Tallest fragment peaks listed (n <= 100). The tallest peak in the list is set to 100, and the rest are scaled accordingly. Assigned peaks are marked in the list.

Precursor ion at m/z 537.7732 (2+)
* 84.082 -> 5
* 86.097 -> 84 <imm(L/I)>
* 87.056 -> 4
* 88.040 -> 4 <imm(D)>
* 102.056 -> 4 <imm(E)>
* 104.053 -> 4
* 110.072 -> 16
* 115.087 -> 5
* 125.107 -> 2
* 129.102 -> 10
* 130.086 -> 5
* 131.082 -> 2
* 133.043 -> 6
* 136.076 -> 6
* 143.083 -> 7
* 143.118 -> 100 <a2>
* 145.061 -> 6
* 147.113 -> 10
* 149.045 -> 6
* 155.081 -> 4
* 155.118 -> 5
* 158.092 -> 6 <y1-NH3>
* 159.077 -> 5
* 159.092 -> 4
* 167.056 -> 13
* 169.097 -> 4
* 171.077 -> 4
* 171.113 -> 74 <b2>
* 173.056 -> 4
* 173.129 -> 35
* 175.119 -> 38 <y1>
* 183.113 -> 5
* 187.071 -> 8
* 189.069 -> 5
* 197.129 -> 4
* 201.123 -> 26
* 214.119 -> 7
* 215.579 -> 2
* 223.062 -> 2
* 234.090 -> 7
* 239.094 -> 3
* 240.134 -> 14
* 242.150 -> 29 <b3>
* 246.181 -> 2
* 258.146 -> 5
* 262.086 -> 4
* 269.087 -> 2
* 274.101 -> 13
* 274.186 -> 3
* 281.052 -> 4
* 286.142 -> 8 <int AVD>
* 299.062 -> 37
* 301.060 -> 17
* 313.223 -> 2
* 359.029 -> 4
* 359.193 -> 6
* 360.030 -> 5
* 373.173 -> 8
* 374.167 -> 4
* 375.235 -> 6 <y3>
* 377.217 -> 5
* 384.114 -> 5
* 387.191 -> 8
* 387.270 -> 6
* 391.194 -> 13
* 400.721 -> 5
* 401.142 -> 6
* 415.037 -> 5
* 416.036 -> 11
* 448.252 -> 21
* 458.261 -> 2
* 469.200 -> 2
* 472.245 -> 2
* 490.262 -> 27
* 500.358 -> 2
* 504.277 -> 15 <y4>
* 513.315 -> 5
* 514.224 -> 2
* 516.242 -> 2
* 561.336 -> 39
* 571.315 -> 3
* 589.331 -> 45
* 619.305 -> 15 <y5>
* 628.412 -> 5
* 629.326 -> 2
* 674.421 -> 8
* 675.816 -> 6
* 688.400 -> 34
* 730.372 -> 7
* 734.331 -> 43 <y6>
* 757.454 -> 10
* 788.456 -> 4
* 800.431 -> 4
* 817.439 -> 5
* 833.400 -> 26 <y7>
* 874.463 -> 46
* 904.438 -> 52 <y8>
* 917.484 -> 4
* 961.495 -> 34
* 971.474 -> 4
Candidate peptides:
* AVAVDDESLR	firm
Mods: none; Calculated monoisotopic mass: 1073.5353 Da; Bond coverage: 7 of 9; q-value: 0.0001; Measured neutral mass: 1073.532 Da
Likely also present: LSGEVVVSER, 2+, precursor 537.79. Ions: b2 201.123, b3 258.146, y3 391.194, y4 490.262, y5 589.331, y6 688.400, y7 817.439, y8 874.463, y9 961.495

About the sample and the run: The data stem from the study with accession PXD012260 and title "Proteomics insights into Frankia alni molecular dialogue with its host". This one is from Frankia alni ACN14a. Sample details: strain: ACN14a. The digest was prepared with trypsin. MS/MS acquired on Q Exactive.